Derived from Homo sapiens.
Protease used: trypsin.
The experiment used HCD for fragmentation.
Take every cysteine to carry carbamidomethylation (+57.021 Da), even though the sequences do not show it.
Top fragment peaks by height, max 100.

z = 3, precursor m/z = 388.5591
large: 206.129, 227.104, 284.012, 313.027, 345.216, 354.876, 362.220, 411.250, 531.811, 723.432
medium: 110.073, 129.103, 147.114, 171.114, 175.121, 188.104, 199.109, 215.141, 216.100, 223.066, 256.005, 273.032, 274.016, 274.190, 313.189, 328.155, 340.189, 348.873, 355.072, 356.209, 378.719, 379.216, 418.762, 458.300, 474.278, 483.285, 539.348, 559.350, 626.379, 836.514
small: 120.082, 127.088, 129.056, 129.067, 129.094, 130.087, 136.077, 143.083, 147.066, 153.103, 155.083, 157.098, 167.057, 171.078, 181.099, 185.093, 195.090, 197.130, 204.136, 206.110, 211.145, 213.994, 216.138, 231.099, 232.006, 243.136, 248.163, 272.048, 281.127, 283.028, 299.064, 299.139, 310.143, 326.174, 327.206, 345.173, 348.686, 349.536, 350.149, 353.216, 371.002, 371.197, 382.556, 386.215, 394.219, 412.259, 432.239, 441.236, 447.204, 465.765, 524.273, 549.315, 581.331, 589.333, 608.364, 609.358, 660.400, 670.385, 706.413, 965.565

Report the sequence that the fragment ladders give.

Precursor (3+) at m/z 388.5591: neutral mass 1162.655 Da.

The y series is read from the C-terminus and starts from water plus a proton (19.018):
y1 175.121: +156.103 = R
y2 274.190: +99.069 = V
y3 411.250: +137.060 = H
y4 539.348: +128.098 = K
y5 626.379: +87.031 = S
y6 723.432: +97.053 = P
y7 836.514: +113.082 = L/I
y8 965.565: +129.051 = E
Last y -> MH+ (whole peptide): 198.10 = possibly P + T (order not shown)

b series | from N-terminus | start H+ (1.007):
b2 199.109: +198.102 = possibly P + T (order not shown)
b3 328.155: +129.046 = E
b4 441.236: +113.081 = L/I

Result: (198.102 Da)ELPSKHVR, incomplete where a mass is shown. Each L may be isoleucine.

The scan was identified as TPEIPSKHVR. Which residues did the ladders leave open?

Gap 198.102 -> TP (198.100)
Whole peptide: calculated 1162.646 Da, measured 1162.655.

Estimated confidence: secure, 99%
Peak identities:
ion	m/z
imm H	110.073
a2+	171.114
y1+	175.121
b2-H2O+	181.099
b2+	199.109
y3++	206.129
y2+	274.190
b3-H2O+	310.143
internal PSK	313.189
b3+	328.155
internal PEI	340.189
y6-H2O++	353.216
y9+++	354.876
y6++	362.220
precursor-H2O+++	382.556
y3-NH3+	394.219
y3+	411.250
y7++	418.762
b4+	441.236
y8-H2O++	474.278
y8++	483.285
internal PEIPS	524.273
y9++	531.811
y4+	539.348
internal PSKHV	549.315
y5-H2O+	608.364
y5-NH3+	609.358
y5+	626.379
y6+	723.432
y7+	836.514
y8+	965.565